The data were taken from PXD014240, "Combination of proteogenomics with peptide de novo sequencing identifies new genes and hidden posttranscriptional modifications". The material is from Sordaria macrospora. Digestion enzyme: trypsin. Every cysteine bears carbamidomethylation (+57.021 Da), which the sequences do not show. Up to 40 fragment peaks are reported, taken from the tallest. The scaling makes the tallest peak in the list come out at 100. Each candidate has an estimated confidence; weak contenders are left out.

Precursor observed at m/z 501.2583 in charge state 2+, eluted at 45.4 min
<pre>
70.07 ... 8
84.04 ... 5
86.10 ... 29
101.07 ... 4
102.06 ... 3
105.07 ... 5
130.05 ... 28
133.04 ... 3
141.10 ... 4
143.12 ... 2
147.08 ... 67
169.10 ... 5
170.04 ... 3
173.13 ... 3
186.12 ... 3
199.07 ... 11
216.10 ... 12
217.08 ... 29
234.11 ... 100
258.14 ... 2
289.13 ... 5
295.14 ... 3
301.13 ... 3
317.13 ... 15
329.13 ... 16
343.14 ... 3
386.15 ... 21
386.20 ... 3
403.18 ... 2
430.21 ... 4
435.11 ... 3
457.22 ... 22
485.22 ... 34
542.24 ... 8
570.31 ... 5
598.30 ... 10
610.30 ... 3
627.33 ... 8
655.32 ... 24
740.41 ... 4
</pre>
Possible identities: {"PACGVIGISQ": 0.99}
Molecular formula: C42H72N12O14S | Calculated mass: 1000.5012 Da | Share of listed intensity explained: 88% | Bond coverage: 8 of 9 | Source protein: Superoxide dismutase [Cu-Zn] (SMACR_05035, A0A8S9A5J0) | Location: 145-154 | Species: Sordaria macrospora | Precursor neutral mass: 1000.502 Da | Order taken from the database: P1-A2
Matched peaks:
y(2)	234.11
y(1)	147.08
b(5)	485.22
y(2)-NH3	217.08
immonium L/I	86.10
y(1)-NH3	130.05
b(7)	655.32
a(5)	457.22
b(4)	386.15
b(3)	329.13
int CGV	317.13
y(2)-H2O	216.10
b(6)	598.30
a(7)	627.33
immonium P	70.07
a(6)	570.31
immonium Q-NH3	84.04
b(2)	169.10
a(2)	141.10
int CGVI	430.21
immonium Q	101.07
y(4)-H2O	386.20
immonium C(cam)	133.04
a(3)	301.13
int GIS	258.14